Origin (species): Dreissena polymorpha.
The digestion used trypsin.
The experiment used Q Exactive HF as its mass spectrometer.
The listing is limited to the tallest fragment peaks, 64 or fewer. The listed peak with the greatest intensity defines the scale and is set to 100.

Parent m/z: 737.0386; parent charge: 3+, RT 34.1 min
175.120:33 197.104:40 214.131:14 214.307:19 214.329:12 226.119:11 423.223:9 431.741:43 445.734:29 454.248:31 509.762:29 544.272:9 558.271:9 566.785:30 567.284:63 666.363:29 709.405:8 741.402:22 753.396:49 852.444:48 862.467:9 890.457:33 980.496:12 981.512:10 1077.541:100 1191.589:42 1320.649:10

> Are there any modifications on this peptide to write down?
None to report.

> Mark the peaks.
175.120 y1 | 567.284 y4 | 666.363 y5 | 852.444 y6 | 980.496 y7 | 1077.541 y8 | 1191.589 y9 | 214.131 b2 | 753.396 b7 | 890.457 b8 | 445.734 b8^2 | 509.762 b9^2 | 566.785 b10^2 | 197.104 b2-NH3 | 558.271 b10-NH3^2 | 862.467 a8 | 226.119 int. PQ

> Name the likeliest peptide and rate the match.
GRPISQNHQNPQWVTQYR (99%)

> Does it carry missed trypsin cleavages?
None present.